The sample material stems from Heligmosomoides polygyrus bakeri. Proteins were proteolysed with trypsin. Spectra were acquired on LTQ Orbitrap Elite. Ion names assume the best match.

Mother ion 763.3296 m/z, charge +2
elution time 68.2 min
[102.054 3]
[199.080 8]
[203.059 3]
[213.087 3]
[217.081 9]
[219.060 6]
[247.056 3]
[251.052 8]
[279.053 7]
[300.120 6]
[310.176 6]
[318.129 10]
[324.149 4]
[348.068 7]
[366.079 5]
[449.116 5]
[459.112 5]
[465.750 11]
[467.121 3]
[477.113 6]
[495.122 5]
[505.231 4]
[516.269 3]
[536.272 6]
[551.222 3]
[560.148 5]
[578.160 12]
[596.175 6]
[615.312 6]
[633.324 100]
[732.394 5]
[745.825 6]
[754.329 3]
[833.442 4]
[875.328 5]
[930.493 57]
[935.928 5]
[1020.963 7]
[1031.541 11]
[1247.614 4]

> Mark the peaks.
y2+ +YK 310.176
y4+ +PE 536.272
y5+ +P 633.324
y6+ +V 732.394
y7+ +T 833.442
y8+ +P 930.493
y8++ 465.750
y9+ +T 1031.541
y9++ 516.269
y11+ +SE 1247.614
b3+ +EC[Methylthio]S 366.079
b4+ +E 495.122
b5+ +T 596.175
y5-H2O+ 615.312
b3-H2O+ 348.068
b4-H2O+ 477.113
b5-H2O+ 578.160
b8-H2O+ 875.328
a1+ 102.054
a2+ 251.052
precursor-H2O++ 754.329
internal SE 217.081
internal SET-H2O 300.120
internal SET 318.129

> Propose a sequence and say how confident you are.
EC[Methylthio]SETPTVPPEYK
Assignment confidence: 0.99

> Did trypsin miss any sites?
There are none.

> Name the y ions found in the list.
y2, y4, y5, y6, y7, y8, y9 and y11.

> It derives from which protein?
Venom allergen/ancylostoma secreted protein-like 7 isoform 3 (G4XWX6), residues 94 to 106 (shared; other genes: 1).

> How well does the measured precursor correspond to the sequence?
Taking 763.3311 as the calculated m/z, the error equals -2.0 ppm.